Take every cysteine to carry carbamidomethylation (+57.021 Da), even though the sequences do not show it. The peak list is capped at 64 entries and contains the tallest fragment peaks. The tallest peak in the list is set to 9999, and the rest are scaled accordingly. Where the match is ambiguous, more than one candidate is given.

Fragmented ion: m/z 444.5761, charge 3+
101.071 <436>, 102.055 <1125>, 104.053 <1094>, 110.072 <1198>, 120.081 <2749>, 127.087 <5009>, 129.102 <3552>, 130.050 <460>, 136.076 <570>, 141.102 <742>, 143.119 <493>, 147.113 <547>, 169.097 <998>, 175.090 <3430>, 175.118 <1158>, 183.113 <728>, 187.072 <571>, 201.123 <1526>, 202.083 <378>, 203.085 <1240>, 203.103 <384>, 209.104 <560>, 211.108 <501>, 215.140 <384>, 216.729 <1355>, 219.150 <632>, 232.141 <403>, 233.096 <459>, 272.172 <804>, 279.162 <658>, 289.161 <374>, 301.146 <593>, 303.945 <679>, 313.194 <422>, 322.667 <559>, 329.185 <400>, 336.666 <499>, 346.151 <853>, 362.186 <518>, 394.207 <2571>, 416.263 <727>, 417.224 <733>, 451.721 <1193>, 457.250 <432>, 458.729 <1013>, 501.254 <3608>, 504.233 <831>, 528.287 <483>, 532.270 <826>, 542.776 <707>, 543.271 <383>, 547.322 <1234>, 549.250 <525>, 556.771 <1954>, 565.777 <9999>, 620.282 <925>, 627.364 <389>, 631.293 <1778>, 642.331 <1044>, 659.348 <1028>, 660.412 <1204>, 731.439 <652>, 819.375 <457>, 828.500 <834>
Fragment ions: 175.118: y1 | 547.322: y5 | 660.412: y6 | 731.439: y7 | 828.500: y8 | 209.104: b2 | 504.233: b5 | 301.146: b6^2 | 336.666: b7^2 | 110.072: H immonium
Possible sequences:
- AHGTHPAISTLAR - 0.90
Mods: none; Calculated monoisotopic mass: 1330.7106 Da; Error: -3.1 ppm; Cleavages seen: 6 of 12; Measured neutral mass: 1330.706 Da; Order not fixed by the main ion series: A1-H2, G3-H5, S9-A12

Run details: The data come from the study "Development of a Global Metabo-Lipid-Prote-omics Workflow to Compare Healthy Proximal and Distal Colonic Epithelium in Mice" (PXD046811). The sample under study is from Mus musculus. Sample details: genotype: wild type; health: healthy. Peptides were produced with trypsin as the protease. The fragmentation method was HCD, and the measurements were made on Q Exactive HF-X.